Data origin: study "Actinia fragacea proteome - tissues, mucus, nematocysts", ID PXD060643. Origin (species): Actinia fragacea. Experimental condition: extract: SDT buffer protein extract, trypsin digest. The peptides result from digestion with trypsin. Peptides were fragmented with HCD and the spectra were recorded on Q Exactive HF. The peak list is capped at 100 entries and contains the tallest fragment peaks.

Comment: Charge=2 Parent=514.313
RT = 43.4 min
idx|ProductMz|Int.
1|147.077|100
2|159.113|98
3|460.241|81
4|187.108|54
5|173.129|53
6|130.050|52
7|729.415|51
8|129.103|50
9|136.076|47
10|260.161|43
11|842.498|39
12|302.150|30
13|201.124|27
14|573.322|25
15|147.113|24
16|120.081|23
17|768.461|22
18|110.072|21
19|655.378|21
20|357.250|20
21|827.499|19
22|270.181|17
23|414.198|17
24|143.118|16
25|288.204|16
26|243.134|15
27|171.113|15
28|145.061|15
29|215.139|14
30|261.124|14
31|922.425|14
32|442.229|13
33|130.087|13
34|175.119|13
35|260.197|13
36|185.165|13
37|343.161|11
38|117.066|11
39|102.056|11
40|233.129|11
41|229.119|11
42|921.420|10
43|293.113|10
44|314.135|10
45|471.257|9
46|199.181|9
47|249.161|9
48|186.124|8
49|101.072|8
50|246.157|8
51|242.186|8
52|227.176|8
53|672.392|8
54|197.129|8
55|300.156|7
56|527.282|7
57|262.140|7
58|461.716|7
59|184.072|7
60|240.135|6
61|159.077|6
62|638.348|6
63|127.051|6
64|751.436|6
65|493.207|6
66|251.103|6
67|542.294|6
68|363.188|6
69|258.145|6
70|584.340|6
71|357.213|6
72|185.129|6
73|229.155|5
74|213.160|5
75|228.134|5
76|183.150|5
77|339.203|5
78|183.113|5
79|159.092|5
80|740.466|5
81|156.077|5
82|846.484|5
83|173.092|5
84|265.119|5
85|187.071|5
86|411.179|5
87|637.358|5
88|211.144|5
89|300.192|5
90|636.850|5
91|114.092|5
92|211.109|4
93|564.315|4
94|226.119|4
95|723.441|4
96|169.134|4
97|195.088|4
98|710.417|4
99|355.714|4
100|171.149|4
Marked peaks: y1 (147.077), y2 (260.161), y6 (672.392), b2 (242.186), b4 (471.257), b5 (584.340), b6 (655.378), b7 (768.461), y1-NH3 (130.050), y2-NH3 (243.134), b3-NH3 (339.203), b6-NH3 (638.348), b7-NH3 (751.436), a7 (740.466), Q immonium (101.072)
Peptide matches:
1. LKNDLAILQ 98%
Modifications: none | Calculated monoisotopic mass: 1026.6073 Da | Bond coverage: 7 of 8 | Neutral mass: 1026.611 Da | Termini: one end was not made by the enzyme | Order not shown by the fragments: L1-K2